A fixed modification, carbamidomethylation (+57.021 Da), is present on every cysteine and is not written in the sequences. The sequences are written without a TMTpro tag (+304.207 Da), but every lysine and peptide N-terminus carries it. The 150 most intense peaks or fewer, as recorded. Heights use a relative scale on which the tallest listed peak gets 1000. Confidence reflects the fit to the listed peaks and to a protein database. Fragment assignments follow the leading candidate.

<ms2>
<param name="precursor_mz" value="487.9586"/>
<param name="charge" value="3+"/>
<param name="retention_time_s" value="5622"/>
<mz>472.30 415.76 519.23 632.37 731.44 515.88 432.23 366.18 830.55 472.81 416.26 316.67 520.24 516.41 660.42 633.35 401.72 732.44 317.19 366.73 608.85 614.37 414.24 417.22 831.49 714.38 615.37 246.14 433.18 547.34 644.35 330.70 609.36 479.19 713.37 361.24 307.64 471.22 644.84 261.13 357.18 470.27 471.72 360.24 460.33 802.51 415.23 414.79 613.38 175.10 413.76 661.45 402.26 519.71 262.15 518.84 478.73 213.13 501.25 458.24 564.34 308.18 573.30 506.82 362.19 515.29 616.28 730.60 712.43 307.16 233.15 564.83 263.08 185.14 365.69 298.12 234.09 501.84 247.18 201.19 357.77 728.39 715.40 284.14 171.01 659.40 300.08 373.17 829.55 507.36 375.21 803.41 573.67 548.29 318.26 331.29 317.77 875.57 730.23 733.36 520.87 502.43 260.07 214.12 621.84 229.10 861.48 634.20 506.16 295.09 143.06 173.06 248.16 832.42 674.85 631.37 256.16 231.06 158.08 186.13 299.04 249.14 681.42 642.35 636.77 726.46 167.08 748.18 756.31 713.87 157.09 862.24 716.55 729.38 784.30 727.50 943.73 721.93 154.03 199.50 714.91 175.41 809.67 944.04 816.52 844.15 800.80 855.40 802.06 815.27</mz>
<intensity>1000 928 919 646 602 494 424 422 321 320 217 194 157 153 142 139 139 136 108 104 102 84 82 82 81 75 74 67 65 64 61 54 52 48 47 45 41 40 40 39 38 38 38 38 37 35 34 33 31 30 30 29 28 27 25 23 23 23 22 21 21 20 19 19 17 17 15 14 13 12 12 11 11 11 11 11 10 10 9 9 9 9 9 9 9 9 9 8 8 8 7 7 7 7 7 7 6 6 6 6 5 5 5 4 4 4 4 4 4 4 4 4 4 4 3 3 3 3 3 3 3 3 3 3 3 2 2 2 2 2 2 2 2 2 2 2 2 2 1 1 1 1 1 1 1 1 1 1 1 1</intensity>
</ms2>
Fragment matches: y1 (175.10), y2 (246.14), y3 (317.19), y4 (432.23), y5 (519.23), y6 (632.37), y6 2+ (316.67), y7 2+ (366.18), y8 (802.51), y8 2+ (401.72), y9 2+ (458.24), b2 (547.34), b3 (660.42), b5 (830.55), b5 2+ (415.76), b6 2+ (472.30), b7 2+ (515.88), b9 2+ (608.85), b10 2+ (644.35), y4-H2O (414.24), y5-H2O (501.25), y6-H2O (614.37), b8-H2O 2+ (564.34), y7 or b4 (731.44), y4 isotope (433.18), b2 isotope (548.29), y6 isotope (633.35), b3 isotope (661.45), y8 isotope (803.41), b5 isotope (831.49)
Sequences that fit: {"ELLAVISDAAR": "99%"}
Modifications: only the fixed ones
Elemental formula: C58[13C]7H113N15[15N]2O20
Monoisotopic mass: 1460.8523 Da
Mass error: +1.1 ppm
Intensity explained: 73%
Species: Streptomyces formicae
Precursor neutral mass: 1460.854 Da

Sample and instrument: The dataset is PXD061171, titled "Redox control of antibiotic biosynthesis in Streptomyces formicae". Sample source (organism): Streptomyces formicae. Recorded for this sample: material: whole-cell biomass; medium: SFM agar; time: 5 days growth. Cleaved with trypsin. How were the spectra acquired? On Orbitrap Eclipse, using CID. Expect fragment mass errors of up to 0.5 m/z.